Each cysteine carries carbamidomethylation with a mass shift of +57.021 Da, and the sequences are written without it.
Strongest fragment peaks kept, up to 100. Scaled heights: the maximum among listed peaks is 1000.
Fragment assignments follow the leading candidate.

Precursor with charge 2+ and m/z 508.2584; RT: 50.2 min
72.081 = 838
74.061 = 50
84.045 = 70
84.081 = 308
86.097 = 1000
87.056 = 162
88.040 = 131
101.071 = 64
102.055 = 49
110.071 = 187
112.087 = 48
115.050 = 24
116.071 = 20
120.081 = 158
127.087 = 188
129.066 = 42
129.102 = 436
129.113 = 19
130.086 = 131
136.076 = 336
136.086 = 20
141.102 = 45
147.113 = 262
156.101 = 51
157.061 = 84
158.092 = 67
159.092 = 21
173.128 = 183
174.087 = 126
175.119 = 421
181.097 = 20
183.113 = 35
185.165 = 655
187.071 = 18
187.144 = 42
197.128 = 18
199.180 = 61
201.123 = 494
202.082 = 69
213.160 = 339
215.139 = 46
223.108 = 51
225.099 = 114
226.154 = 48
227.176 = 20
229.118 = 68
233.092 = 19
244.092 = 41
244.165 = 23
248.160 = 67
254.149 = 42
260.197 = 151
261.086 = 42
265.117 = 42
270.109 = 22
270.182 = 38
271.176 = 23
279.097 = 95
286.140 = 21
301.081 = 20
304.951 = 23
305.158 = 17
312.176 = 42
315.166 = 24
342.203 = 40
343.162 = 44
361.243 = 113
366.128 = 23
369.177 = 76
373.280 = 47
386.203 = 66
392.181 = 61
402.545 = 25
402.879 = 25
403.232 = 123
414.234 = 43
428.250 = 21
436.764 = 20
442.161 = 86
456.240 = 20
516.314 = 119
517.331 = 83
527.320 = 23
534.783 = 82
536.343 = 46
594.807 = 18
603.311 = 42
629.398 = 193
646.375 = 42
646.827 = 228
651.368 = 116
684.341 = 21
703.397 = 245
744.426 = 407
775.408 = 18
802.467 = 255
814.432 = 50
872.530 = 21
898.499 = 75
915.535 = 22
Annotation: 84.081 -> K-NH3 immonium | 86.097 -> L/I immonium | 87.056 -> a1 | 88.040 -> D immonium | 129.102 -> y1-H2O | 130.086 -> y1-NH3 | 136.076 -> Y immonium | 147.113 -> y1 | 174.087 -> a2 | 202.082 -> b2 | 260.197 -> y2 | 366.128 -> internal SYD | 373.280 -> y3 | 392.181 -> internal DYI | 442.161 -> internal YDY | 536.343 -> y4 | 651.368 -> y5 | 814.432 -> y6
Assignment: NSYDYILK [99%]
Mods: none; Theoretical neutral mass: 1014.5022 Da; Precursor mass error: +0.0 ppm; Matched intensity: 31%; Protein: Uncharacterized protein (DPMN_058200, A0A9D4HF87); Residues whose order the peaks leave open: N1-S2

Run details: The sample under study is from Dreissena polymorpha. The digest was prepared with trypsin. Recorded on Q Exactive.